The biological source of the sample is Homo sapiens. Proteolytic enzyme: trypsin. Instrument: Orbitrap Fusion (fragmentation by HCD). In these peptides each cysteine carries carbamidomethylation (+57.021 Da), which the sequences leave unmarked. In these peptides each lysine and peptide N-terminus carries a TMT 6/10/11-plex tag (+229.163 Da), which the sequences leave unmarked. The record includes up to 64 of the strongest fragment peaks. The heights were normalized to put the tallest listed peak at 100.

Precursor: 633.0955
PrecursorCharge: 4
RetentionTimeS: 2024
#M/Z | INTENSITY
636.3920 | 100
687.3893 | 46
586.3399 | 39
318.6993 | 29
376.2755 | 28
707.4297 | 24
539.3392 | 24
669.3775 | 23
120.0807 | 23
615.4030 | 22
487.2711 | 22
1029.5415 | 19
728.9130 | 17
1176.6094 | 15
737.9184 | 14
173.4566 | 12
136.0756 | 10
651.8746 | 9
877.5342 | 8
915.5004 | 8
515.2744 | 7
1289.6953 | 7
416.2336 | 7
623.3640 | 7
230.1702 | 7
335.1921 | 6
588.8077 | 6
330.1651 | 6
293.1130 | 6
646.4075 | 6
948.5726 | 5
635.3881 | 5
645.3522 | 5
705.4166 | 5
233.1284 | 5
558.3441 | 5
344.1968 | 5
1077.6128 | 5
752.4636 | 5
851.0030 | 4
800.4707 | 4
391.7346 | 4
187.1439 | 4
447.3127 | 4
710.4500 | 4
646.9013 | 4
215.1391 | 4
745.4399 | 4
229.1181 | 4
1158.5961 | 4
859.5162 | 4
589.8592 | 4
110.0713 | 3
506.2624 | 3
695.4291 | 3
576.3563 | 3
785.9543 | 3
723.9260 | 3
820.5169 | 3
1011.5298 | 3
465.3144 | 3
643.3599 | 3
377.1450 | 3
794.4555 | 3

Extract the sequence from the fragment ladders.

Precursor record: m/z 633.0955 | charge 4+ | neutral mass 2528.353 Da.

The y ladder begins at 19.018 (water plus a proton) and is read from the C-terminus:
y1 376.2755: +357.2577 = K(+229.16)
y2 539.3392: +163.0637 = Y
y3 636.3920: +97.0528 = P
y4 707.4297: +71.0377 = A
y5 820.5169: +113.0872 = L/I
y6 877.5342: +57.0173 = G
y7 948.5726: +71.0384 = A
y8 1077.6128: +129.0402 = E
Remaining mass between the last y ion and MH+: 1451.75 = a stretch of undetermined residues

Start at 1.007 (a proton) and follow the b series from the N-terminus:
b(n) 416.2336: +415.2263 = a gap (could be W, or A + D, or E + G, after taking off the terminal +229.16, in either order)
b(n) 487.2711: +71.0375 = A
b(n) 586.3399: +99.0688 = V
b(n) 687.3893: +101.0494 = T
b(n) 800.4707: +113.0814 = L/I
b(n) 915.5004: +115.0297 = D
b(n) 1029.5415: +114.0411 = possibly N, or G + G
b(n) 1176.6094: +147.0679 = F
b(n) 1289.6953: +113.0859 = L/I

b 1289.6953 plus y 1077.6128 differs from the neutral mass plus two protons by 163.06 = Y

What the steps support is [gap 415.2263]AVTLD[gap 114.0411]FLYEAGLAPYK; they leave the rest open. Read L as L or I.

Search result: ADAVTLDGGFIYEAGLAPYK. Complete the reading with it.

415.2263 Da is [TMT6plex]-AD, whose residues add up to 415.227.
114.0411 Da is GG, whose residues add up to 114.043.
Total: 2528.357 Da calculated, 2528.353 Da from the precursor.

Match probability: 99%
Assigned peaks: 376.2755 [y1 +K], 539.3392 [y2 +Y], 636.3920 [y3 +P], 318.6993 [y3 2+], 707.4297 [y4 +A], 820.5169 [y5 +L], 877.5342 [y6 +G], 948.5726 [y7 +A], 1077.6128 [y8 +E], 416.2336 [b2 +AD], 487.2711 [b3 +A], 586.3399 [b4 +V], 687.3893 [b5 +T], 800.4707 [b6 +L], 915.5004 [b7 +D], 1029.5415 [b9 +GG], 1176.6094 [b10 +F], 1289.6953 [b11 +I], 669.3775 [b5-H2O], 1011.5298 [b9-H2O], 1158.5961 [b10-H2O], 558.3441 [a4], 187.1439 [internal TL-CO], 215.1391 [internal TL], 229.1181 [internal LD], 293.1130 [internal YE], 330.1651 [internal TLD], 377.1450 [internal DGGF], 120.0807 [immonium F], 136.0756 [immonium Y], 230.1702 [cleaved tag]